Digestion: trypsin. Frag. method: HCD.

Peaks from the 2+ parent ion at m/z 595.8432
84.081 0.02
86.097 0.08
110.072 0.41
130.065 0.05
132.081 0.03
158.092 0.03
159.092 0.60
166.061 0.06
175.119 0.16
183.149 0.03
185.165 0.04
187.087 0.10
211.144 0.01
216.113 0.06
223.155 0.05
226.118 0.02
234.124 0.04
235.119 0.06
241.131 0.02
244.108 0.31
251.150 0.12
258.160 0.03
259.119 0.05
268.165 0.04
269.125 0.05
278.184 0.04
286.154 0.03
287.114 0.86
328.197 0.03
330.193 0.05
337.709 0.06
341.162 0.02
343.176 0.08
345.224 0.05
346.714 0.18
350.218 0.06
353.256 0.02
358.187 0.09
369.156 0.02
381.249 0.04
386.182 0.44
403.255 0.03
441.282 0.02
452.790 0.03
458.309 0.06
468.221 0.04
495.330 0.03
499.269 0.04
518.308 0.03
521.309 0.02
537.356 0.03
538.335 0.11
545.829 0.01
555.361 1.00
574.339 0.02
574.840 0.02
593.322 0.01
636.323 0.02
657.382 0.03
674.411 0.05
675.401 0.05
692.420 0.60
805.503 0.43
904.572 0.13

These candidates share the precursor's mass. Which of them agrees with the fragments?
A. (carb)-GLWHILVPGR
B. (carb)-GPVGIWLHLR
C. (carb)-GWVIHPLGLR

C, i.e. (carb)-GWVIHPLGLR.

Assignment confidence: secure, 99%
Annotated peaks: {"555.36": "y5", "287.11": "b2", "159.09": "immonium W", "692.42": "y6", "386.18": "b3", "805.50": "y7", "110.07": "immonium H", "346.71": "y6^2+", "175.12": "y1", "904.57": "y8", "251.15": "internal IH", "538.34": "y5-17", "358.19": "a3", "86.10": "immonium L/I", "458.31": "y4", "235.12": "internal HP", "350.22": "internal VIH", "345.22": "y3", "259.12": "a2", "223.16": "internal IH-28", "381.25": "internal PLGL", "278.18": "y5^2+", "499.27": "b4", "268.17": "internal PLG", "452.79": "y8^2+", "328.20": "y3-17", "158.09": "y1-17", "403.26": "y7^2+", "286.15": "internal WV", "258.16": "internal WV-28", "183.15": "internal PL-28", "636.32": "b5", "441.28": "y4-17", "211.14": "internal PL", "545.83": "y9^2+"}